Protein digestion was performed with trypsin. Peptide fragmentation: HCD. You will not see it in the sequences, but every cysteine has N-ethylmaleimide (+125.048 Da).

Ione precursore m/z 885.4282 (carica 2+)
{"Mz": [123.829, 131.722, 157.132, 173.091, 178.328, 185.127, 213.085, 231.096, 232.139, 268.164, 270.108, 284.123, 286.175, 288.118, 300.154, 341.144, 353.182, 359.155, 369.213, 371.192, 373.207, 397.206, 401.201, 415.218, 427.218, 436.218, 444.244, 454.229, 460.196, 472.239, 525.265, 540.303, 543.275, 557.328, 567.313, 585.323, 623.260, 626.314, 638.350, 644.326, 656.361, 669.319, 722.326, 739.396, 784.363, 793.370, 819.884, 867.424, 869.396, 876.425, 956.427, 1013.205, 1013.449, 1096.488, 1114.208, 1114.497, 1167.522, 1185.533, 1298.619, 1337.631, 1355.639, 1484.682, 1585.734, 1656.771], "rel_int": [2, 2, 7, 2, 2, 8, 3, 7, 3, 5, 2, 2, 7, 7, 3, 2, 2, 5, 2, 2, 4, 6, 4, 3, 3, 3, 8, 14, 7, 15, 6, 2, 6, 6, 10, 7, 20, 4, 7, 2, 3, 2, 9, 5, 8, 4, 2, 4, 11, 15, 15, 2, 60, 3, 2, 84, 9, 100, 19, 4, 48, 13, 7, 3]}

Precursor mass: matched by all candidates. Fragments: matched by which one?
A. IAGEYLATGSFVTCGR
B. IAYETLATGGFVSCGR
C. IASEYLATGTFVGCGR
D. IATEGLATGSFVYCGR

Candidate D, IATEGLATGSFVYCGR. Matched b and y ion counts: 7 for A, 6 for B, 7 for C and 21 for D.

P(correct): 99%
Peak assignments:
157.132: a_2
173.091: internal AT
185.127: b_2
213.085: internal TE-H2O
231.096: internal TE
232.139: y_2
268.164: b_3-H2O
270.108: internal TEG-H2O
286.175: b_3
288.118: internal TEG
300.154: internal EGL
359.155: internal ATEG
371.192: internal EGLA
397.206: b_4-H2O
401.201: internal TEGL
415.218: b_4
444.244: a_5
454.229: b_5-H2O
460.196: y_3
472.239: b_5
557.328: a_6
567.313: b_6-H2O
585.323: b_6
623.260: y_4
638.350: b_7-H2O
656.361: b_7
669.319: y_12-H2O 2+
722.326: y_5
739.396: b_8-H2O
784.363: y_14-H2O 2+
793.370: y_14 2+
819.884: y_15-H2O 2+
869.396: y_6
876.425: prec-H2O 2+
956.427: y_7
1013.449: y_8
1096.488: y_9-H2O
1114.497: y_9
1167.522: y_10-H2O
1185.533: y_10
1298.619: y_11
1337.631: y_12-H2O
1355.639: y_12
1484.682: y_13
1585.734: y_14
1656.771: y_15